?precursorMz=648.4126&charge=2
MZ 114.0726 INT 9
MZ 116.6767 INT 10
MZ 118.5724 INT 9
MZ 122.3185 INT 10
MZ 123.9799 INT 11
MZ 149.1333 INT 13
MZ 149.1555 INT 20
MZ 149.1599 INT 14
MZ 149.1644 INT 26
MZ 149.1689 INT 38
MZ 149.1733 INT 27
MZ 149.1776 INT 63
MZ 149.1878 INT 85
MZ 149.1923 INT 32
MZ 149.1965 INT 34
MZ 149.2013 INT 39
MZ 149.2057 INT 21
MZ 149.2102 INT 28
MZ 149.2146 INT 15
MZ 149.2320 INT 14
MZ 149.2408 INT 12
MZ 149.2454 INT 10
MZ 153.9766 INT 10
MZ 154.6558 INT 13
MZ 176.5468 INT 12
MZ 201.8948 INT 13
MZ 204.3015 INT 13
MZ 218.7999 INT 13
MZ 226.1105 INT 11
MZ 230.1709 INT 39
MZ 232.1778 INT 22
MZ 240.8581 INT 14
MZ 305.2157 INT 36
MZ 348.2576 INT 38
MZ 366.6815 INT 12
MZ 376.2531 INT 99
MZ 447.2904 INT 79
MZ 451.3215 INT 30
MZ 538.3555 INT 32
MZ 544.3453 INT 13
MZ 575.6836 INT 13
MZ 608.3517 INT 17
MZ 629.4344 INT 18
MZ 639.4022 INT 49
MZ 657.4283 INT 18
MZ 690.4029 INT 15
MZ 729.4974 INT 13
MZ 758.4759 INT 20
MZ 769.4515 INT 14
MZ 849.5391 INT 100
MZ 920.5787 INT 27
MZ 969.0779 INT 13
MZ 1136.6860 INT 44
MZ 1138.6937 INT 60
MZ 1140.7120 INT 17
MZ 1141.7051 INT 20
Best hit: (tmtpro)-AAPLTSK(tmtpro) (prob. 99%)
Modifications: a TMTpro tag on the N-terminus and a TMTpro tag on K7 | Chemical formula: C46[13C]14H104N10[15N]4O16 | Precursor error: +0.1 ppm | Bonds covered: 6 of 6 | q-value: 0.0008 | From protein: Cytoplasmic polyadenylation element-binding protein 3 (Cpeb3, Q7TN99) | Position in protein: 310-316 | Neutral mass: 1294.811 Da | Order not fixed by the main ion series: none
Annotation: 305.2157: intact tag | 348.2576: a1 | 376.2531: b1 | 447.2904: b2 | 451.3215: y1 | 538.3555: y2 | 544.3453: b3 | 629.4344: a4 | 639.4022: y3 | 657.4283: b4 | 758.4759: b5 | 849.5391: y5 | 920.5787: y6

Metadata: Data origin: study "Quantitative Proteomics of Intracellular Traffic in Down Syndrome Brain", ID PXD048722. The sample material stems from Mus musculus. The sample: strain: Ts65Dn x B6C3F1 offspring; material: cerebral cortex synaptic fraction; extract: Triton-insoluble synaptic fraction. Cleaved with trypsin. Instrument | Orbitrap Fusion.